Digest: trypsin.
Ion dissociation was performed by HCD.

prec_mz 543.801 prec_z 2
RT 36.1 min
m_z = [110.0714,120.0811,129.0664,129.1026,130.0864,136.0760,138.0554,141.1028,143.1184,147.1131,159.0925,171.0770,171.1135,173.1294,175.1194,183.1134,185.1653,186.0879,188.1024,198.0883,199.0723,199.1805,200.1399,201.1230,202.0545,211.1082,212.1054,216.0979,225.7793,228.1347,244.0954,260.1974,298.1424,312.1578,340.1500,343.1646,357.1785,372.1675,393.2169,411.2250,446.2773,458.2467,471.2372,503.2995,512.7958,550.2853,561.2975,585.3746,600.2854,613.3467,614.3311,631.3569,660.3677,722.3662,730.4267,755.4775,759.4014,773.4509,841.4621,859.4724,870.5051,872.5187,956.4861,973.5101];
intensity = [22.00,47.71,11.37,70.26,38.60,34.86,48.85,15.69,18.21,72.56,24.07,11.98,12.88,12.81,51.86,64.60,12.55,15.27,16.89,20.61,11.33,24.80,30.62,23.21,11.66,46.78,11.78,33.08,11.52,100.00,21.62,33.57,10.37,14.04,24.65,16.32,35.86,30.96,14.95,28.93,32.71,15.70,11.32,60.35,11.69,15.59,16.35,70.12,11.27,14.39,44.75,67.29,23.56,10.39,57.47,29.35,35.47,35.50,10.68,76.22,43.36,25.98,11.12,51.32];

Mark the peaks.
147.1131 [y1 +K] | 260.1974 [y2 +I] | 446.2773 [y3 +W] | 503.2995 [y4 +G] | 631.3569 [y5 +Q] | 730.4267 [y6 +V] | 859.4724 [y7 +E] | 973.5101 [y8 +N] | 228.1347 [b2 +LN] | 357.1785 [b3 +E] | 129.1026 [y1-H2O] | 130.0864 [y1-NH3] | 614.3311 [y5-NH3] | 841.4621 [y7-H2O] | 956.4861 [y8-NH3] | 211.1082 [b2-NH3] | 340.1500 [b3-NH3] | 200.1399 [a2] | 186.0879 [internal QG] | 216.0979 [internal NE-CO] | 244.0954 [internal NE] | 343.1646 [internal NEV] | 372.1675 [internal QGW] | 471.2372 [internal VQGW] | 159.0925 [imm. W]

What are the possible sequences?
1. LNEVQGWIK 0.99

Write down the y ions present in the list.
y1, y2, y3, y4, y5, y6, y7 and y8.

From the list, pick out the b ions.
b2 and b3.

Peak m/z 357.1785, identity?
The peak at m/z 357.1785 is assigned to b3, which represents the first 3 residues (LNE), charge 1+.

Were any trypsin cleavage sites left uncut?
There are none.